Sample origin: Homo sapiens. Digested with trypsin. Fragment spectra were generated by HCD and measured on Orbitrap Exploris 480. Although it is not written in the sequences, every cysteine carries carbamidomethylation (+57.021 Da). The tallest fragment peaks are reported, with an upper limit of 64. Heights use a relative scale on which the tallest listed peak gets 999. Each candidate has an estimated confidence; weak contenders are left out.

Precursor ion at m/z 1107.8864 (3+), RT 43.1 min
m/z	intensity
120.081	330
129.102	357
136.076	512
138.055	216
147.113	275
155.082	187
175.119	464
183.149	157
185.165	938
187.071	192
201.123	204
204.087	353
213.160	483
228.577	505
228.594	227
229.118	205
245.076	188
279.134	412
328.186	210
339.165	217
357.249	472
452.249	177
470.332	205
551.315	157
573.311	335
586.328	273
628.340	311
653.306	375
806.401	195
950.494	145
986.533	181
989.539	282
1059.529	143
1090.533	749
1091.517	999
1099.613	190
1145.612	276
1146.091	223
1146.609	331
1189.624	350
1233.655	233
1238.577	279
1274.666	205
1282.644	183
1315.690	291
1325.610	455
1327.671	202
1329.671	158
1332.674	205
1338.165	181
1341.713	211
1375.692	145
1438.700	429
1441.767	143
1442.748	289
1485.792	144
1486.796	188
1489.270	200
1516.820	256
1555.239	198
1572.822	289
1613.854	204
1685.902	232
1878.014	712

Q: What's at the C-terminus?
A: Lysine, i.e. K.

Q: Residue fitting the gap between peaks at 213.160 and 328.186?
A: Gap: 115.026 | Match: aspartate (D) | Residue mass: 115.027

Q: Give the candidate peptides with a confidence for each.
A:
* VLDEDSDGISPEEHLLSGITDLCLQDLPLK: 0.99

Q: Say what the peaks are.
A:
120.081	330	none
129.102	357	y1-H2O
136.076	512	none
138.055	216	none
147.113	275	y1
155.082	187	none
175.119	464	none
183.149	157	none
185.165	938	a2
187.071	192	none
201.123	204	none
204.087	353	none
213.160	483	b2
228.577	505	none
228.594	227	none
229.118	205	none
245.076	188	none
279.134	412	none
328.186	210	b3
339.165	217	none
357.249	472	y3
452.249	177	none
470.332	205	y4
551.315	157	none
573.311	335	none
586.328	273	none
628.340	311	none
653.306	375	none
806.401	195	none
950.494	145	none
986.533	181	y8
989.539	282	none
1059.529	143	none
1090.533	749	none
1091.517	999	none
1099.613	190	y9
1145.612	276	none
1146.091	223	y20^2
1146.609	331	none
1189.624	350	y21^2
1233.655	233	none
1238.577	279	none
1274.666	205	y23^2
1282.644	183	none
1315.690	291	y11
1325.610	455	none
1327.671	202	none
1329.671	158	none
1332.674	205	none
1338.165	181	none
1341.713	211	none
1375.692	145	y25^2
1438.700	429	none
1441.767	143	none
1442.748	289	none
1485.792	144	y13
1486.796	188	y13 iso1
1489.270	200	none
1516.820	256	none
1555.239	198	y28^2
1572.822	289	y14
1613.854	204	none
1685.902	232	y15
1878.014	712	none

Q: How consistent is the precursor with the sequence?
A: The m/z calculates to 1107.8851, so the error is +1.2 ppm.

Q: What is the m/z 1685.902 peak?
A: m/z 1685.902 corresponds to y15, i.e. the last 15 residues (LSGITDLCLQDLPLK), charge 1+.